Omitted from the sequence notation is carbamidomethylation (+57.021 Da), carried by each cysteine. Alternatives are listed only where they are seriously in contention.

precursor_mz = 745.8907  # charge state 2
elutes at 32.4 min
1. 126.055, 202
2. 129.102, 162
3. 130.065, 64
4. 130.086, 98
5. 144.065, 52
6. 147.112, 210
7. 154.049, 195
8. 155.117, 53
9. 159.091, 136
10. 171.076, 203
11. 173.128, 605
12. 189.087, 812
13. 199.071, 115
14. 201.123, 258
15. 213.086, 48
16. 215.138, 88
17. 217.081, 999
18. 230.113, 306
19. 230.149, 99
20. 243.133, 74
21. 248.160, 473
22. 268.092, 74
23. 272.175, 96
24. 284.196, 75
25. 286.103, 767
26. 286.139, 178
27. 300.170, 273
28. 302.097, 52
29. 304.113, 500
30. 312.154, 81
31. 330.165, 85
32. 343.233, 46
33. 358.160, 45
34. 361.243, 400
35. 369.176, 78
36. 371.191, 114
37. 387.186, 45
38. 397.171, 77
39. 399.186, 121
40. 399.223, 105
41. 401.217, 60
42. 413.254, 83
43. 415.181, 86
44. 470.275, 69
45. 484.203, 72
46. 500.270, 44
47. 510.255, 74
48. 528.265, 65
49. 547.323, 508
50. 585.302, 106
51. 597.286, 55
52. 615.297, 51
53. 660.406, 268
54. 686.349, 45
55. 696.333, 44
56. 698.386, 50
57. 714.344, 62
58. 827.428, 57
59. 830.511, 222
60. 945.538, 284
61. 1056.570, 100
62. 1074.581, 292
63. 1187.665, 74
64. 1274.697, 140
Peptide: SESLEDGILWLTK 0.99
Mods: none
Formula: C67H107N15O23
Bond coverage: 10 of 12
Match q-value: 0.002
Protein: Exported protein (KsCSTR_21230, Q1Q303)
Residues: 28-40
Organism: Kuenenia stuttgartiensis
Neutral mass: 1489.767 Da
Stretches of unproven order: S1-E2, G7-I8
What each peak is: 129.102 is y1-H2O, 130.086 is y1-NH3, 147.112 is y1, 159.091 is immonium W, 173.128 is internal SL-CO, 189.087 is a2, 199.071 is b2-H2O, 201.123 is internal SL, 215.138 is internal LT, 217.081 is b2, 230.149 is y2-H2O, 243.133 is internal LE, 248.160 is y2, 272.175 is internal LW-CO, 284.196 is internal GIL, 286.103 is b3-H2O, 286.139 is internal DGI, 300.170 is internal LW, 302.097 is internal EDG, 304.113 is b3, 312.154 is internal ESL-H2O, 330.165 is internal ESL, 343.233 is y3-H2O, 358.160 is internal LED, 361.243 is y3, 399.186 is b4-H2O, 399.223 is internal DGIL, 401.217 is internal WLT, 413.254 is internal ILW, 415.181 is internal LEDG, 470.275 is internal GILW, 547.323 is y4, 660.406 is y5, 830.511 is y7, 945.538 is y8, 1056.570 is y9-H2O, 1074.581 is y9, 1187.665 is y10, 1274.697 is y11

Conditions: The study's record names Candidatus Kuenenia stuttgartensis and Candidatus Brocadia sapporoensis. Conditions of this sample: material: enrichment culture biomass. The protein sample was treated with trypsin for digestion. Instrument: Q Exactive, HCD.